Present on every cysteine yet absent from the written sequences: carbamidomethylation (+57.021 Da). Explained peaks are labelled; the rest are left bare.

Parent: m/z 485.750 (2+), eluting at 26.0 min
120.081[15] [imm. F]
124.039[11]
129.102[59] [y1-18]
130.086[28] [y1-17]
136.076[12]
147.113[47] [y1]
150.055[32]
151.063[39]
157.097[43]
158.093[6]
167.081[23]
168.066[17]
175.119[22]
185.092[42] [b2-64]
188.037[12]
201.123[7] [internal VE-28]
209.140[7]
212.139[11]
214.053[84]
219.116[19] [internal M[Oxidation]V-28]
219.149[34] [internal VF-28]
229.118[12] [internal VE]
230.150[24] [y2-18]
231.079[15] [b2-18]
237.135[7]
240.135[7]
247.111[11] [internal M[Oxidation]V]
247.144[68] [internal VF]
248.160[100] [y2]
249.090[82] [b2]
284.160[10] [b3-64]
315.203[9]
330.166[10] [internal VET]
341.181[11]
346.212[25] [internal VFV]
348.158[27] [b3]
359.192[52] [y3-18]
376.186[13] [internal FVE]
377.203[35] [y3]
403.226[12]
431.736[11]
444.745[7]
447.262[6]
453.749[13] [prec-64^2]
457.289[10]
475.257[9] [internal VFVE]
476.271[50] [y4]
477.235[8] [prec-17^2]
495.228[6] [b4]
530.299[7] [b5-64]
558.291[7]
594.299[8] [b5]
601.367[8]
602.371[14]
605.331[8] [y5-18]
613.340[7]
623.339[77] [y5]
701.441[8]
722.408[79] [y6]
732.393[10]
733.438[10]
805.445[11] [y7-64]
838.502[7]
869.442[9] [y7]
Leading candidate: TM[Oxidation]VFVETK
Estimated confidence: high
Modifications: oxidation on M2 | Formula: C43H71N9O14S | Share of listed intensity explained: 68% | Bonds covered: 7 of 7 | Species: Homo sapiens | Neutral mass: 969.485 Da

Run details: Derived from Homo sapiens. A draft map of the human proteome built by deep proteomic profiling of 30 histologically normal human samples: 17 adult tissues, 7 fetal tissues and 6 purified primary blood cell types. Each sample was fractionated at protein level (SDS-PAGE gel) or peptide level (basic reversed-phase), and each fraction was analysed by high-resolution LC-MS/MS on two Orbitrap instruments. Sample conditions: clinical group: histologically normal; time: fetal; material: ovary; extract: basic reversed-phase peptide fractionation; method: basic reversed-phase fractionation, LTQ Orbitrap Elite; fraction: 07. Proteolytic enzyme: trypsin. Fragment ions were generated by HCD.